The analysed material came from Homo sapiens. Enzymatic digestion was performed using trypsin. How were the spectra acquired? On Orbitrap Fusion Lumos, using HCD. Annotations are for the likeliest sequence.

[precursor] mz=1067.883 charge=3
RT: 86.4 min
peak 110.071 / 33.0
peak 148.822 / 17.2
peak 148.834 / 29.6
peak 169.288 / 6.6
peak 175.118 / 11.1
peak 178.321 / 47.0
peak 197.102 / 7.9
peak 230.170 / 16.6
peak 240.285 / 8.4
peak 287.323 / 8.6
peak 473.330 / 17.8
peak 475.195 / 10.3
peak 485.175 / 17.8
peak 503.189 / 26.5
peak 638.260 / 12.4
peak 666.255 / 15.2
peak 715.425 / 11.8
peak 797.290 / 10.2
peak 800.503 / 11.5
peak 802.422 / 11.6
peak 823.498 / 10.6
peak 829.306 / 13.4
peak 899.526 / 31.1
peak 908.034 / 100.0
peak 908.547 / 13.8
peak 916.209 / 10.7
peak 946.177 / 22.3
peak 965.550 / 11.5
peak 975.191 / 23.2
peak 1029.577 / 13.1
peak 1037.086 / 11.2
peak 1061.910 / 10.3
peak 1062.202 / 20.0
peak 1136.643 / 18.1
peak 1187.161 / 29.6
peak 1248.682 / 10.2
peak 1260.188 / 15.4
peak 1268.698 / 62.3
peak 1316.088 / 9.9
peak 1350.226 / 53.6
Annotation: 110.071 Imm-H; 175.118 y1; 230.170 cleaved tag; 475.195 a4; 485.175 b4-H2O; 503.189 b4; 638.260 a5; 666.255 b5; 829.306 b6; 899.526 y14-NH3++; 908.034 y14++; 946.177 y22+++; 965.550 y15++; 975.191 y23+++; 1029.577 y16++; 1062.202 parent-NH3+++; 1136.643 y18++; 1187.161 y19++; 1260.188 y20-NH3++; 1268.698 y20++; 1350.226 y21++
Possible sequences:
1. DYSHYYTTIQDLRDK[+229.1629]ILGATIENSR - 0.90
Formula: C138[13C]4H222N37[15N]O46
Calculated monoisotopic mass: 3200.6305 Da
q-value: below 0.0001
Protein: Keratin, type I cytoskeletal 19 (KRT19, P08727)
Position in protein: 126-150